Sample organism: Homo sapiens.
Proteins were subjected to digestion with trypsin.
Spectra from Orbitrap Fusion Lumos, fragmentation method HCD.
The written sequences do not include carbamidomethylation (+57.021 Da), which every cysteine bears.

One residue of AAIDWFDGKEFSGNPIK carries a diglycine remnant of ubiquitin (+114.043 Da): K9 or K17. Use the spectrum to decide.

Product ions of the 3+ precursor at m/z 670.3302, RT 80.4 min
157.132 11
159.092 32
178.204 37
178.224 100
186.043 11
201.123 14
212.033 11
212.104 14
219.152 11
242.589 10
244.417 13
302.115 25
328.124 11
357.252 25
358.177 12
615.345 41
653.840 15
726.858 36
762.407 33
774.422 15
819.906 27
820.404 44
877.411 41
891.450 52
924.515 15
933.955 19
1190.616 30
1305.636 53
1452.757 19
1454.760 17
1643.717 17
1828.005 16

Fits K9, not K17: y6 at 615.345, y7 at 762.407 and y8 at 891.450. The peptide is AAIDWFDGK[GG]EFSGNPIK; the site is K9.

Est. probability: 0.99
Peaks accounted for:
159.09 imm. W
212.10 NP internal
302.12 DW internal
357.25 y3
615.35 y6
726.86 y12++
762.41 y7
819.91 y13++
820.40 y13++ 13C
877.41 y14++
891.45 y8
933.96 y15++
1190.62 y10
1305.64 y11